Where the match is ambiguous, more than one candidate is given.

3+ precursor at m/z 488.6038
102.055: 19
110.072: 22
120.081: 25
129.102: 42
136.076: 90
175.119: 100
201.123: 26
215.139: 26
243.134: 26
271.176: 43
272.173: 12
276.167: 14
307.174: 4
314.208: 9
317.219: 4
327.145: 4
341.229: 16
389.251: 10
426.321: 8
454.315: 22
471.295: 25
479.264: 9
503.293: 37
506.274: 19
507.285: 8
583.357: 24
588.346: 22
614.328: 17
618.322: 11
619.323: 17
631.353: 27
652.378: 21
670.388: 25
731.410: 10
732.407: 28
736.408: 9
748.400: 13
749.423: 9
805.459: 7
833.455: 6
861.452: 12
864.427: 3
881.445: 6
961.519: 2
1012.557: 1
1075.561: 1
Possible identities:
1. RALIESYQNLTR, probability 99%
Modified residues: none
Elemental formula: C63H106N20O20
Explained intensity: 61%
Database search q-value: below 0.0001
From protein: Abl interactor 1 (Abi1, Q8CBW3)
Residues: 17-28
Protein's organism: Mus musculus
Measured neutral mass: 1462.790 Da
Order taken from the database: R1-L3
Fragment matches:
y1 175.12
imm(Y) 136.08
y4 503.29
precursor++ 732.41
y5 631.35
internal-IE 243.13
internal-LT 215.14
b6 670.39
b5 583.36
b4 454.32
b6-H2O 652.38
imm(E) 102.06
y5-NH3 614.33
b3 341.23
y2 276.17
y3 389.25
a4 426.32
a7 805.46
b7 833.46
y7 881.45
y5-H2O++ 307.17
y7-NH3 864.43
b8 961.52
b9 1075.56

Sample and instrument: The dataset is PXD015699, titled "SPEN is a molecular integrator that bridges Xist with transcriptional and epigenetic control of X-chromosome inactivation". Species: Mus musculus. Digestion enzyme: trypsin. Data were collected with HCD fragmentation on Q Exactive HF-X.